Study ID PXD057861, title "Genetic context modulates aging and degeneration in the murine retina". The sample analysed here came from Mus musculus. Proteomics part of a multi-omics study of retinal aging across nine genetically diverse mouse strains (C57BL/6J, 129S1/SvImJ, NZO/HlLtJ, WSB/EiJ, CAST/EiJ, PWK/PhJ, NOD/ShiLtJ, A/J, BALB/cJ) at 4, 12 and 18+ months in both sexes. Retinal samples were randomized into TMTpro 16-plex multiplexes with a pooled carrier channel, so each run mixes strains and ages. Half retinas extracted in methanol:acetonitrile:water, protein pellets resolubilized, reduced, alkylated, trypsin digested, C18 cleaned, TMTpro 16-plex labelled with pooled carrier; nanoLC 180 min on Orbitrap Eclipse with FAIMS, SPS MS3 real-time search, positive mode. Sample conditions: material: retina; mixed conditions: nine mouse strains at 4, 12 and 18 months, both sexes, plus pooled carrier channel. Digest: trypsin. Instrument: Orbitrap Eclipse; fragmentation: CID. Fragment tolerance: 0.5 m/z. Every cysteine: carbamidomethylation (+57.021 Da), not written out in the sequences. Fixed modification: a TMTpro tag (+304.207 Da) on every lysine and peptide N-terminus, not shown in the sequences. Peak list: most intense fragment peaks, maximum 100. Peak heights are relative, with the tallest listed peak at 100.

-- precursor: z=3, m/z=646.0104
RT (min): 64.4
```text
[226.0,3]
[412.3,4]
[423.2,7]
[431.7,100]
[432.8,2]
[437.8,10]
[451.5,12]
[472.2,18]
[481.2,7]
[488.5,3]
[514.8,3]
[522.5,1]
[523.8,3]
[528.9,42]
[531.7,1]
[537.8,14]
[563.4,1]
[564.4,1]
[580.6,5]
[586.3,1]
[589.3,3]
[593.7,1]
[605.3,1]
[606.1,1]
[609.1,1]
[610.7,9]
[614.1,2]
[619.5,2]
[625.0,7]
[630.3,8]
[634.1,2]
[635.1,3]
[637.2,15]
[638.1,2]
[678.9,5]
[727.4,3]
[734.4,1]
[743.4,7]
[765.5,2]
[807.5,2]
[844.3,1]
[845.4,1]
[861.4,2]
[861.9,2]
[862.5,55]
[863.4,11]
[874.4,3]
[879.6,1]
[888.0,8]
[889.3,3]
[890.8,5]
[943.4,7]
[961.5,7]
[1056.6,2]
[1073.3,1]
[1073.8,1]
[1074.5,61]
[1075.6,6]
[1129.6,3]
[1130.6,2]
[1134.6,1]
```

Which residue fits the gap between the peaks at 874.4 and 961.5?
With a residue mass of 87.0, serine (S) matches the gap of 87.1.

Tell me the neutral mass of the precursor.
From (m/z − 1.00728) × 3 we get 1935.009 Da.

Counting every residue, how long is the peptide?
11 amino acid residues.

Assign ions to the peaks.
451.5 -> y1; 637.2 -> y3; 862.5 -> y5; 431.7 -> y5++; 488.5 -> y6++; 727.4 -> b3; 874.4 -> b4; 437.8 -> b4++; 961.5 -> b5; 481.2 -> b5++; 1074.5 -> b6; 537.8 -> b6++; 678.9 -> b9++; 943.4 -> b5-H2O; 472.2 -> b5-H2O++; 528.9 -> b6-H2O++; 638.1 -> y3 isotope; 863.4 -> y5 isotope; 1075.6 -> b6 isotope

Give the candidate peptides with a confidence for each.
QMYM(ox)SLPQGEK
Confidence: 98%

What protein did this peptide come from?
Glutamine synthetase (Glul, P15105), residues 15 to 25; number of other genes with the same peptide: 2.

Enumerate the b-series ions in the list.
b3, b4, b5, b6 and b9.

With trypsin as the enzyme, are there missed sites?
Zero.